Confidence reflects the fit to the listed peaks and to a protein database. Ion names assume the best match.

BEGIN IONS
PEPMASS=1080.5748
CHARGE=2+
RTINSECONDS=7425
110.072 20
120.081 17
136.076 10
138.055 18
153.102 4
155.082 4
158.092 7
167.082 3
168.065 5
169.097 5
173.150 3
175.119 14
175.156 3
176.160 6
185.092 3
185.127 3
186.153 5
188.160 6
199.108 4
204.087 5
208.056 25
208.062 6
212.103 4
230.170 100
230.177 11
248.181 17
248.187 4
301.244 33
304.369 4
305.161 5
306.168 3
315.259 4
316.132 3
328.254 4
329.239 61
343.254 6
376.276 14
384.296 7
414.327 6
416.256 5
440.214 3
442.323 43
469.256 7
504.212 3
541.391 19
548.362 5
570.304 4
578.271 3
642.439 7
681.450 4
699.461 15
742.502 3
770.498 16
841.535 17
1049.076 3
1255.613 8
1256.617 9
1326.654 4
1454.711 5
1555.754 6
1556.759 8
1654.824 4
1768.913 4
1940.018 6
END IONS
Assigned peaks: 120.081 is imm(F), 158.092 is y1-NH3+, 169.097 is internal-AP, 175.119 is y1+, 230.170 is tag ion, 301.244 is a1+, 305.161 is y2-NH3+, 316.132 is internal-APM[Oxidation], 329.239 is b1+, 414.327 is a2+, 442.323 is b2+, 469.256 is y3+, 541.391 is b3+, 570.304 is y4+, 642.439 is b4+, 681.450 is b5-H2O+, 699.461 is b5+, 742.502 is a6+, 770.498 is b6+, 841.535 is b7+, 1255.613 is y11-CH4SO+, 1256.617 is y11-CH4SO+ isotope, 1326.654 is y12-CH4SO+, 1454.711 is y14-CH4SO+, 1555.754 is y15-CH4SO+, 1556.759 is y15-CH4SO+ isotope, 1654.824 is y16-CH4SO+
Top hit: [TMT6plex]-VIVTGAAPM[Oxidation]STSVMTFFR
Match confidence: 0.70
Also possible: [TMT6plex]-VIVTGAAPMSTSVM[Oxidation]TFFR (0.25)
Localization is not certain.
Species: Homo sapiens
Observed mass: 2159.135 Da

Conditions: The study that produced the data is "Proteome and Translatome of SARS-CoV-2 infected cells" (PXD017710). Origin (species): Homo sapiens. Sample conditions: run type: fraction series; material: cells; fraction: 8. Digestion: trypsin. The measurements used Q Exactive HF as the mass spectrometer and HCD for fragmentation.